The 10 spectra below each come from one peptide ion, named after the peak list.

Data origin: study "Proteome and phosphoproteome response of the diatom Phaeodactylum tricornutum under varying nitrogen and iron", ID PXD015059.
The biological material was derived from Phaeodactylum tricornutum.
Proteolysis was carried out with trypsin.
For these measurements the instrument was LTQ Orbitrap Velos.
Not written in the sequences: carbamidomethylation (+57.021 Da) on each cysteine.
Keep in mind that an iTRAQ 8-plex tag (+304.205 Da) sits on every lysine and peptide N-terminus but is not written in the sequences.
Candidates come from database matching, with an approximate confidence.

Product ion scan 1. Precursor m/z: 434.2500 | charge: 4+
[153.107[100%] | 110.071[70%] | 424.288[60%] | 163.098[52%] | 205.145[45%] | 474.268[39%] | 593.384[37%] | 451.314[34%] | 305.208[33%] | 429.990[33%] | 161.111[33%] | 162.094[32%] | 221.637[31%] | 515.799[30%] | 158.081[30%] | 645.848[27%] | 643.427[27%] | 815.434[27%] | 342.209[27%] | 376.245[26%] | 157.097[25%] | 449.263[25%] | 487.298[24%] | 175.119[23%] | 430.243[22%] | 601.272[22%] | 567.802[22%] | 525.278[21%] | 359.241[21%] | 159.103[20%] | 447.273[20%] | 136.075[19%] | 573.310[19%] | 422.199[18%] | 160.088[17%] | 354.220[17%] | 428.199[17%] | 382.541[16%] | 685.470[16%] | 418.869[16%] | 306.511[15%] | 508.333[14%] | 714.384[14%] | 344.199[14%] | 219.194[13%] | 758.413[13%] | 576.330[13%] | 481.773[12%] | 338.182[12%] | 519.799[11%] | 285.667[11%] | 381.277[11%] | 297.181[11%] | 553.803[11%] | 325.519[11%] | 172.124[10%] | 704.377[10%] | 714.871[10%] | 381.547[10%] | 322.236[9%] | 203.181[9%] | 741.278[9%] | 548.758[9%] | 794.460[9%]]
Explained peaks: 175.119 -> y(1)+ +R, 359.241 -> y(3)+ +LA, 487.298 -> y(4)+ +Q, 794.460 -> y(7)+ +GHL, 447.273 -> y(8)++ +V, 515.799 -> y(9)++ +H, 344.199 -> y(9)+++, 376.245 -> b(1)+ +A, 576.330 -> b(3)+ +AE, 567.802 -> b(8)++, 342.209 -> y(3)-NH3+, 429.990 -> precursor-NH3++++, 110.071 -> H immonium, 430.243 -> precursor-NH3++++ M+1
Assignment: AAEQHVGHLQLAR (confidence 0.99)
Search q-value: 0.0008; Source protein: cysteine--tRNA ligase (PHATRDRAFT_26346, B7FUX6); Residues: 112-124

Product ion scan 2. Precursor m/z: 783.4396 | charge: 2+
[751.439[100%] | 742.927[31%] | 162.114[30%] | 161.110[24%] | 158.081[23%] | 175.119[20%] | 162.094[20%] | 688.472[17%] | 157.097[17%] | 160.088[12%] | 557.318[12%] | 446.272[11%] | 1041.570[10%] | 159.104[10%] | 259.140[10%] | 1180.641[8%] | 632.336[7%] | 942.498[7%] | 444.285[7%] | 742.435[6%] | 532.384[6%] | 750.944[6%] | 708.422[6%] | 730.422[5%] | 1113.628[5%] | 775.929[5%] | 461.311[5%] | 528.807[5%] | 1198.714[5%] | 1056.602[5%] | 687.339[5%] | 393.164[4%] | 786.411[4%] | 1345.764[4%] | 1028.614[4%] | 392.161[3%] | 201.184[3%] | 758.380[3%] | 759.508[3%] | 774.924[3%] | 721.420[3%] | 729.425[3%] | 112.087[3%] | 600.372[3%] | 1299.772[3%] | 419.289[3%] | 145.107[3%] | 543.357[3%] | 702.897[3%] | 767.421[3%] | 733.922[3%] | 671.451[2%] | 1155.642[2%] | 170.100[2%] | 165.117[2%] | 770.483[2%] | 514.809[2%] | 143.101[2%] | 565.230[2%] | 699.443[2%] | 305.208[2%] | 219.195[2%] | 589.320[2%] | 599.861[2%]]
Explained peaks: 175.119 -> y(1)+ +R, 446.272 -> y(4)+ +GIT, 632.336 -> y(6)+ +GE, 461.311 -> b(1)+ +R, 589.320 -> b(9)++, 259.140 -> y(2)-NH3+, 786.411 -> y(8)-CH4SO+, 942.498 -> y(10)-CH4SO+, 1041.570 -> y(11)-CH4SO+, 543.357 -> b(2)-NH3+, 600.372 -> b(3)-NH3+, 699.443 -> b(4)-NH3+, 770.483 -> b(5)-NH3+, 1113.628 -> b(9)-CH4SO+, 532.384 -> a(2)+, 751.439 -> precursor-CH4SO++, 774.924 -> precursor-NH3++, 112.087 -> R-NH3 immonium
Assignment: RVGVAM(ox)GEGITR (confidence 0.90)
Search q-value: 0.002; Source protein: Glycine cleavage system P protein (GDCP, B7G5Z8); Residues: 452-463

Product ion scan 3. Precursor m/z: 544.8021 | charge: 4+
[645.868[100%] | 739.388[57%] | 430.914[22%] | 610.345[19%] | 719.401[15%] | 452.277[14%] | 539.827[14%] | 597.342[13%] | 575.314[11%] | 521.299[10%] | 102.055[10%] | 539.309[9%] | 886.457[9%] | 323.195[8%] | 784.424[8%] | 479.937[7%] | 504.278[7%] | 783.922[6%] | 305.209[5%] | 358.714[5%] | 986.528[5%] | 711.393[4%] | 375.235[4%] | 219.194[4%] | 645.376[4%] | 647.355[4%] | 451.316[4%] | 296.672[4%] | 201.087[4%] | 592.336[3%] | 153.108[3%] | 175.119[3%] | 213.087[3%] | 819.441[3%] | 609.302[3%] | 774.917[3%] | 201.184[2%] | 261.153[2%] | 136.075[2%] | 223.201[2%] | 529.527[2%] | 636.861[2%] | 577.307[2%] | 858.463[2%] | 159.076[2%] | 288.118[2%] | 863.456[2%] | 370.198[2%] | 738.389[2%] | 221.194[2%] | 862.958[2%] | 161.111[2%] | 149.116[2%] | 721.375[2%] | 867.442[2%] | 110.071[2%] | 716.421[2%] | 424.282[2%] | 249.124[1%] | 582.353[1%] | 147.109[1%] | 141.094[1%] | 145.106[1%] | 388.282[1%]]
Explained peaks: 175.119 -> y(1)+ +R, 375.235 -> y(3)+ +IS, 504.278 -> y(4)+ +E, 575.314 -> y(5)+ +A, 539.827 -> y(7)++ +KA, 597.342 -> y(8)++ +D, 645.868 -> y(9)++ +P, 430.914 -> y(9)+++, 719.401 -> y(10)++ +F, 479.937 -> y(10)+++, 783.922 -> y(11)++ +E, 819.441 -> y(12)++ +A, 862.958 -> y(13)++ +S, 452.277 -> b(1)+ +F, 539.309 -> b(2)+ +S, 610.345 -> b(3)+ +A, 739.388 -> b(4)+ +E, 886.457 -> b(5)+ +F, 636.861 -> y(9)-H2O++, 774.917 -> y(11)-H2O++, 521.299 -> b(2)-H2O+, 592.336 -> b(3)-H2O+, 721.375 -> b(4)-H2O+, 424.282 -> a(1)+, 582.353 -> a(3)+, 711.393 -> a(4)+, 858.463 -> a(5)+, 159.076 -> int(SA), 201.087 -> int(AE), 213.087 -> int(PD), 288.118 -> int(SAE), 716.421 -> int(PDKA), 102.055 -> E immonium, 305.209 -> cleaved tag, 784.424 -> y(11)++ M+1, 863.456 -> y(13)++ M+1
Assignment: FSAEFPDKAAEISR (confidence 0.99)
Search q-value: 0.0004; Source protein: transketolase (PHATRDRAFT_29260, B7G5R3); Residues: 318-331

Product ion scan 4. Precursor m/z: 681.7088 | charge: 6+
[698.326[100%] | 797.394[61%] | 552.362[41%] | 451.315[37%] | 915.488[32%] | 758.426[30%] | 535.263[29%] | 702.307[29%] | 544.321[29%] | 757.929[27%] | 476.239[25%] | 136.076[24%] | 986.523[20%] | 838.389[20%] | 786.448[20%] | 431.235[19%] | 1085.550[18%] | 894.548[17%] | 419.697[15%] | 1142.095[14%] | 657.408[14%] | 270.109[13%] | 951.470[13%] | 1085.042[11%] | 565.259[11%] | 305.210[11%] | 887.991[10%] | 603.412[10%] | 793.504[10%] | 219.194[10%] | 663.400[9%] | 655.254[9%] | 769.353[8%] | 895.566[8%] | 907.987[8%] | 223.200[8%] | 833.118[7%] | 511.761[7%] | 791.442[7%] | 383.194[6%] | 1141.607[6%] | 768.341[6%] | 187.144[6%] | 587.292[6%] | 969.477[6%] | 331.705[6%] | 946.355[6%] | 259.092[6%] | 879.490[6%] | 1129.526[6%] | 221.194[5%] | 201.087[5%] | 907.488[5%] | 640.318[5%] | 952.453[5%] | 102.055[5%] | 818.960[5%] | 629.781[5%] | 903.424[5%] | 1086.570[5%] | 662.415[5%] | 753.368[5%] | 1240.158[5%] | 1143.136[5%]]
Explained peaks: 451.315 -> y(1)+ +K, 552.362 -> y(2)+ +T, 793.504 -> y(4)+ +LQ, 894.548 -> y(5)+ +T, 887.991 -> y(13)++, 535.263 -> b(2)+ +DD, 698.326 -> b(3)+ +Y, 797.394 -> b(4)+ +V, 951.470 -> b(6)+ +PG, 662.415 -> y(3)-H2O+, 663.400 -> y(3)-NH3+, 331.705 -> y(3)-H2O++, 270.109 -> int(PGD), 603.412 -> int(GLK), 655.254 -> int(PSDPEE), 102.055 -> E immonium, 136.076 -> Y immonium, 305.210 -> cleaved tag
Assignment: DDYVPGDLGFDPLGLKPSDPEELITLQTK (confidence 0.90)
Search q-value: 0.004; Source protein: Uncharacterized protein (PTTT1_LOCUS39300, A0A8J9SEX7); Residues: 117-145

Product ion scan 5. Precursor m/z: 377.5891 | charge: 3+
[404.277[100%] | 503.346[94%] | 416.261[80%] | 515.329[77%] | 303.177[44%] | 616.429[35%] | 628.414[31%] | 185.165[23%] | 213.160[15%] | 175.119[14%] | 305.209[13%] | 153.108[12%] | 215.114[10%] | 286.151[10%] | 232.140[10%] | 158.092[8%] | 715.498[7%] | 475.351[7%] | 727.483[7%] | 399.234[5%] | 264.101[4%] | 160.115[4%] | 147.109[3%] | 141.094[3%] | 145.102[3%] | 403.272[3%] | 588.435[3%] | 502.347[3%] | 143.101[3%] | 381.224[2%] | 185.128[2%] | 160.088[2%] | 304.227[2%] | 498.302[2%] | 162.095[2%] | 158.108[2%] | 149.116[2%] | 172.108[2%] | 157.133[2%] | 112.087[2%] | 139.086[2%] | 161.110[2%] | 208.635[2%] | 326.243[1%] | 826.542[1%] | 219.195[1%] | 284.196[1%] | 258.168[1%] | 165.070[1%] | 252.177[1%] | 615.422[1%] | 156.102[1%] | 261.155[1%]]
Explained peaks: 175.119 -> y(1)+ +R, 232.140 -> y(2)+ +G, 303.177 -> y(3)+ +A, 416.261 -> y(4)+ +L, 208.635 -> y(4)++, 515.329 -> y(5)+ +V, 258.168 -> y(5)++, 628.414 -> y(6)+ +I, 727.483 -> y(7)+ +V, 404.277 -> b(1)+ +V, 503.346 -> b(2)+ +V, 616.429 -> b(3)+ +I, 715.498 -> b(4)+ +V, 158.092 -> y(1)-NH3+, 215.114 -> y(2)-NH3+, 286.151 -> y(3)-NH3+, 399.234 -> y(4)-NH3+, 498.302 -> y(5)-NH3+, 475.351 -> a(2)+, 588.435 -> a(3)+, 157.133 -> int(LA-CO), 185.128 -> int(LA), 185.165 -> int(VI-CO), 213.160 -> int(VI), 284.196 -> int(VLA), 326.243 -> int(IVL), 112.087 -> R-NH3 immonium
Assignment: VVIVLAGR (confidence 0.99)
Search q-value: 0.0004; Source protein: KOW domain-containing protein (PHATRDRAFT_17846, B7FQQ4); Residues: 9-16

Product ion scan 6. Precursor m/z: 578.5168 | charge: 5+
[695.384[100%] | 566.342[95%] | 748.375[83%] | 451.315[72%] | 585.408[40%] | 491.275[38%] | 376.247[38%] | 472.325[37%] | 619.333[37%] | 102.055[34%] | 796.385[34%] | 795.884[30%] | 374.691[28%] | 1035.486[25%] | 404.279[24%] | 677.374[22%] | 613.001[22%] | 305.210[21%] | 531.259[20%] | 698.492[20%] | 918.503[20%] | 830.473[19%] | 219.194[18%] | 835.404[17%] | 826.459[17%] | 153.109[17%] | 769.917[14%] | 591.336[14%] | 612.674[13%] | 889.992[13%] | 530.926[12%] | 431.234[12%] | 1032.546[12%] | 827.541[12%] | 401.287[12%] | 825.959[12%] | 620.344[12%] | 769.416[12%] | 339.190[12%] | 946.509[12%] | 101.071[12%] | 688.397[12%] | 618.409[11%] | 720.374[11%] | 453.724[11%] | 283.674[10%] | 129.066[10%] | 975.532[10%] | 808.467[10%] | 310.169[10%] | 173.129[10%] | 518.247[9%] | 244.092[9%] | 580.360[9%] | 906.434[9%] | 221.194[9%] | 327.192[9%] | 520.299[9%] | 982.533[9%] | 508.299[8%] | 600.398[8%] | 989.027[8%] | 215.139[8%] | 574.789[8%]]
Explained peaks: 451.315 -> y(1)+ +K, 566.342 -> y(2)+ +D, 283.674 -> y(2)++, 695.384 -> y(3)+ +E, 808.467 -> y(4)+ +I, 982.533 -> y(6)+ +SS, 591.336 -> y(14)+++, 376.247 -> b(1)+ +A, 491.275 -> b(2)+ +D, 619.333 -> b(3)+ +Q, 748.375 -> b(4)+ +E, 769.416 -> b(12)++, 825.959 -> b(13)++ +L, 889.992 -> b(14)++ +Q, 918.503 -> b(15)++ +G, 677.374 -> y(3)-H2O+, 339.190 -> y(3)-H2O++, 989.027 -> b(17)-NH3++, 1032.546 -> b(18)-NH3++, 129.066 -> int(GA), 244.092 -> int(DQ), 101.071 -> Q immonium, 102.055 -> E immonium, 305.210 -> cleaved tag, 769.917 -> b(12)++ M+1, 826.459 -> b(13)++ M+1
Assignment: ADQEIANALHLGLQGASSIEDK (confidence 0.99)
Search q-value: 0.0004; Source protein: Agmatinase (PTTT1_LOCUS35027, A0A8J9X984); Residues: 9-30

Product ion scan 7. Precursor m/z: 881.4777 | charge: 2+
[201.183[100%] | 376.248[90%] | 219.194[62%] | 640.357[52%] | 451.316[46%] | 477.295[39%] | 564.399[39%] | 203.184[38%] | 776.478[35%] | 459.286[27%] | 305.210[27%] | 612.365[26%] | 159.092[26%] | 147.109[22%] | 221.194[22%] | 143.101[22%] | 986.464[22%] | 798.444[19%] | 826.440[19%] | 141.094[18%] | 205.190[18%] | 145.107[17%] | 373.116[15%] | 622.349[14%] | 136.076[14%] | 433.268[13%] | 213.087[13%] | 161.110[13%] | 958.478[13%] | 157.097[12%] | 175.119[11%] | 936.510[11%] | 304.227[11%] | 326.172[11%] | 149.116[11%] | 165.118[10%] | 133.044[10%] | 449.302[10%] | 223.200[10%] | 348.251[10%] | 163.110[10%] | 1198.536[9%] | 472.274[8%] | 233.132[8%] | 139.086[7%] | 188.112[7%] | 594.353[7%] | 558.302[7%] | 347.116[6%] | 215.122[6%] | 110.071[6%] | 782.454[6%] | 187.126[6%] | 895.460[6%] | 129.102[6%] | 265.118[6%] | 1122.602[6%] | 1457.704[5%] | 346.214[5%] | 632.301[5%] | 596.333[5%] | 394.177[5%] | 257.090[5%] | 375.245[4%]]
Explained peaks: 451.316 -> y(1)+ +K, 564.399 -> y(2)+ +L, 776.478 -> y(4)+ +PD, 936.510 -> y(5)+ +C, 376.248 -> b(1)+ +A, 477.295 -> b(2)+ +T, 640.357 -> b(3)+ +Y, 826.440 -> b(4)+ +W, 986.464 -> b(5)+ +C, 1198.536 -> b(7)+ +PD, 459.286 -> b(2)-H2O+, 622.349 -> b(3)-H2O+, 348.251 -> a(1)+, 449.302 -> a(2)+, 612.365 -> a(3)+, 798.444 -> a(4)+, 213.087 -> int(PD), 265.118 -> int(TY), 326.172 -> int(PDL), 347.116 -> int(WC), 373.116 -> int(CPD), 133.044 -> C(cam) immonium, 136.076 -> Y immonium, 159.092 -> W immonium, 305.210 -> cleaved tag
Assignment: ATYWCPDLK (confidence 0.99)
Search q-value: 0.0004; Source protein: ferredoxin--NADP(+) reductase (PHATRDRAFT_23717, B7GCT8); Residues: 139-147

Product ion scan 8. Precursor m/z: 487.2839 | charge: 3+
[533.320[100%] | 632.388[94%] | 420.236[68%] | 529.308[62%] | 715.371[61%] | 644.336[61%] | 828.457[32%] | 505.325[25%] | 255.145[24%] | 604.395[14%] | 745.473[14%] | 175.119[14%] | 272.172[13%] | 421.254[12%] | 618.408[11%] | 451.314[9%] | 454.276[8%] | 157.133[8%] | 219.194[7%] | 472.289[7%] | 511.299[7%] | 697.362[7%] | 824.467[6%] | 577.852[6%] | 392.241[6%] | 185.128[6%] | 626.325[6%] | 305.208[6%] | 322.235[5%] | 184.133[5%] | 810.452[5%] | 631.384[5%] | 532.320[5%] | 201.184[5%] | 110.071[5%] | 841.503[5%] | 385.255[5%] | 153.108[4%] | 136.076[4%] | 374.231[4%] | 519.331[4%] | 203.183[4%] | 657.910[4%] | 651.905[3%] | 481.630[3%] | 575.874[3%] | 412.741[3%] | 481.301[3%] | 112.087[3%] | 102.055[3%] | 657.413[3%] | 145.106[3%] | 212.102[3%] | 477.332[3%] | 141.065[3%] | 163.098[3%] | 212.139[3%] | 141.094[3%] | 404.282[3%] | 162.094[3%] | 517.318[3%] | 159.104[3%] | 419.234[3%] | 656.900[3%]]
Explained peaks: 175.119 -> y(1)+ +R, 272.172 -> y(2)+ +P, 385.255 -> y(3)+ +L, 472.289 -> y(4)+ +S, 529.308 -> y(5)+ +G, 644.336 -> y(6)+ +D, 715.371 -> y(7)+ +A, 828.457 -> y(8)+ +L, 420.236 -> b(1)+ +D, 533.320 -> b(2)+ +L, 632.388 -> b(3)+ +V, 745.473 -> b(4)+ +L, 255.145 -> y(2)-NH3+, 454.276 -> y(4)-H2O+, 511.299 -> y(5)-H2O+, 626.325 -> y(6)-H2O+, 697.362 -> y(7)-H2O+, 810.452 -> y(8)-H2O+, 392.241 -> a(1)+, 505.325 -> a(2)+, 604.395 -> a(3)+, 157.133 -> int(LA-CO), 185.128 -> int(LA), 112.087 -> R-NH3 immonium
Assignment: DLVLADGSLPR (confidence 0.99)
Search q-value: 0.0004; Source protein: Protoporphyrinogen oxidase (PPO, B7GDU9); Residues: 123-133

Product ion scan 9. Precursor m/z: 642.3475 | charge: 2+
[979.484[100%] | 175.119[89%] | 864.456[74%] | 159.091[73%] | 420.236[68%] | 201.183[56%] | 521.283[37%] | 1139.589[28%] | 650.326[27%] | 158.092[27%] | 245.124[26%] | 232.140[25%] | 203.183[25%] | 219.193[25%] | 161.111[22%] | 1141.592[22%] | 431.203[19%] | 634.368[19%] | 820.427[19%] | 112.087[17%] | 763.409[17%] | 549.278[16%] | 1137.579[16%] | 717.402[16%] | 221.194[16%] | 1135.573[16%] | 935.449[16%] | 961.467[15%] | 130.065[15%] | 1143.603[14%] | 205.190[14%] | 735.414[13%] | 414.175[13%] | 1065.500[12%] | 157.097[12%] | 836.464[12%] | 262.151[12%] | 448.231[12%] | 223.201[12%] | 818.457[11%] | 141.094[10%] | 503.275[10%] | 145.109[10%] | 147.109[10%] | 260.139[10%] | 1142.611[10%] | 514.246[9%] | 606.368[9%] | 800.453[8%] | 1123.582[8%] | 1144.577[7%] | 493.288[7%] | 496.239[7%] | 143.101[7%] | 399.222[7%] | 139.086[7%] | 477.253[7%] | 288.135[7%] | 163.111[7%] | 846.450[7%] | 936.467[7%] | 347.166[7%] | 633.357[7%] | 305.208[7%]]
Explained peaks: 175.119 -> y(1)+ +R, 262.151 -> y(2)+ +S, 448.231 -> y(3)+ +W, 549.278 -> y(4)+ +T, 650.326 -> y(5)+ +T, 763.409 -> y(6)+ +I, 864.456 -> y(7)+ +T, 420.236 -> b(1)+ +D, 521.283 -> b(2)+ +T, 634.368 -> b(3)+ +I, 735.414 -> b(4)+ +T, 836.464 -> b(5)+ +T, 158.092 -> y(1)-NH3+, 245.124 -> y(2)-NH3+, 431.203 -> y(3)-NH3+, 846.450 -> y(7)-H2O+, 503.275 -> b(2)-H2O+, 717.402 -> b(4)-H2O+, 818.457 -> b(5)-H2O+, 493.288 -> a(2)+, 606.368 -> a(3)+, 260.139 -> int(TW-CO), 288.135 -> int(TW), 112.087 -> R-NH3 immonium, 159.091 -> W immonium
Assignment: DTITTWSR (confidence 0.99)
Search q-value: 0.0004; Source protein: Small ribosomal subunit protein uS19c (rps19, A0T0I2); Residues: 29-36

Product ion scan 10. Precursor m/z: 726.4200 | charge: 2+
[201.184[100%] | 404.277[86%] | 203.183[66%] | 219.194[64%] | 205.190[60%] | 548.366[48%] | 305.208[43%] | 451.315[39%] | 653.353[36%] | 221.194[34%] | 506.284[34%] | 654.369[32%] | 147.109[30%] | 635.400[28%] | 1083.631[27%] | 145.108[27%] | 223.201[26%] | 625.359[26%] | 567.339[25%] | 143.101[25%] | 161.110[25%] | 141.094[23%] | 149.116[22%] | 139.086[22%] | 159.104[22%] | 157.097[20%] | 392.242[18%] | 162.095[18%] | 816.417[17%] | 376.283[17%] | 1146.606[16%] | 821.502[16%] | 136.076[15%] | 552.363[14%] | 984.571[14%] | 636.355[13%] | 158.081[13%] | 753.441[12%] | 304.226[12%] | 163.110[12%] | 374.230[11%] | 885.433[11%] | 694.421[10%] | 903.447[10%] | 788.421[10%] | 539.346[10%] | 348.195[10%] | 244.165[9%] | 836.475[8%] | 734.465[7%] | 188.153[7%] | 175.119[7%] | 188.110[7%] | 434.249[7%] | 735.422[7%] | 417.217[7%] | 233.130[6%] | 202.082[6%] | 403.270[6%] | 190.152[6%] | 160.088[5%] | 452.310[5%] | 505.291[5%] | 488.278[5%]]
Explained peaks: 451.315 -> y(1)+ +K, 552.363 -> y(2)+ +T, 404.277 -> b(1)+ +V, 567.339 -> b(2)+ +Y, 654.369 -> b(3)+ +S, 753.441 -> b(4)+ +V, 635.400 -> y(3)-CH4SO+, 734.465 -> y(4)-CH4SO+, 821.502 -> y(5)-CH4SO+, 434.249 -> y(5)-H2O++, 636.355 -> b(3)-H2O+, 735.422 -> b(4)-H2O+, 836.475 -> b(5)-CH4SO+, 376.283 -> a(1)+, 539.346 -> a(2)+, 694.421 -> precursor-CH4SO++, 136.076 -> Y immonium, 305.208 -> cleaved tag
Assignment: VYSVM(ox)TK (confidence 0.99)
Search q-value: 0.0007; Source protein: FAD/NAD(P)-binding domain-containing protein (PTTT1_LOCUS10684, A0A8J9TGN5); Residues: 104-110